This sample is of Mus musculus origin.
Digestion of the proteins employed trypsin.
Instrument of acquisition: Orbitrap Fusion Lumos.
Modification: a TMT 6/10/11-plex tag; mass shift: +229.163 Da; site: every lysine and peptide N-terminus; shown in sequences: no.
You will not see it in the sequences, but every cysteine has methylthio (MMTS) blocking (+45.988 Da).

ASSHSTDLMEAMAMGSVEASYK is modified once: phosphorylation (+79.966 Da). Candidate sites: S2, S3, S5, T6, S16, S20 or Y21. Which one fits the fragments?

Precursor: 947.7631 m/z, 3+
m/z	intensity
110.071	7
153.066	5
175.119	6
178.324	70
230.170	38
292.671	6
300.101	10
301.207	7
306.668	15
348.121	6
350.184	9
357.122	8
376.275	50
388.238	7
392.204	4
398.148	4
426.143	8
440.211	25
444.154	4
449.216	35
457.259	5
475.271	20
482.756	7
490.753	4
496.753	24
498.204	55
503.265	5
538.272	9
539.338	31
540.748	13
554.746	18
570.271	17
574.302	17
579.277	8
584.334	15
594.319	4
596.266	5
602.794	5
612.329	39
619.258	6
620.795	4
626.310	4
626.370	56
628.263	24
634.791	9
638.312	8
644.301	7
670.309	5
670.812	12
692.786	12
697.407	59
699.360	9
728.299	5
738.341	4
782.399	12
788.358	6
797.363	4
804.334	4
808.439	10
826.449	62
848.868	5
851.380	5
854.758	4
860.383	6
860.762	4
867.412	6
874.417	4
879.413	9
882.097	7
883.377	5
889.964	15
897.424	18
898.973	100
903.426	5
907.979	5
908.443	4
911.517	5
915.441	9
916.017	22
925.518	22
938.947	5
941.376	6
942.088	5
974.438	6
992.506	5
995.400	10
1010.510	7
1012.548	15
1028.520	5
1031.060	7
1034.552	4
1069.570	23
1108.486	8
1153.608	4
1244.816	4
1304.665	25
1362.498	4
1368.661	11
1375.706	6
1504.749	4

The residue carrying it is T6: ASSHST[Phospho]DLMEAMAMGSVEASYK. What is seen for b5++ at 350.184 and b5 at 699.360 fits T6 and does not fit S5. Modification at T6 explains b4++ at 306.668, b3 at 475.271 and b4 at 612.329; modification at S3 does not. The evidence from b4++ at 306.668, b3 at 475.271 and b4 at 612.329 fits T6 and not S2.

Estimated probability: 90%
Ion assignments: 376.275: y1, 539.338: y2, 626.370: y3, 697.407: y4, 826.449: y5, 925.518: y6, 1012.548: y7, 1069.570: y8, 867.412: y14++, 301.207: b1, 388.238: b2, 475.271: b3, 612.329: b4, 306.668: b4++, 699.360: b5, 350.184: b5++, 995.400: b7, 498.204: b7++, 1108.486: b8, 554.746: b8++, 808.439: y5-H2O, 915.441: y15-NH3++, 457.259: b3-H2O, 594.319: b4-H2O, 782.399: b6-H3PO4, 897.424: b7-H3PO4, 449.216: b7-H3PO4++, 1010.510: b8-H3PO4, 584.334: a4, 942.088: prec-NH3+++, 110.071: H immonium, 230.170: cleaved tag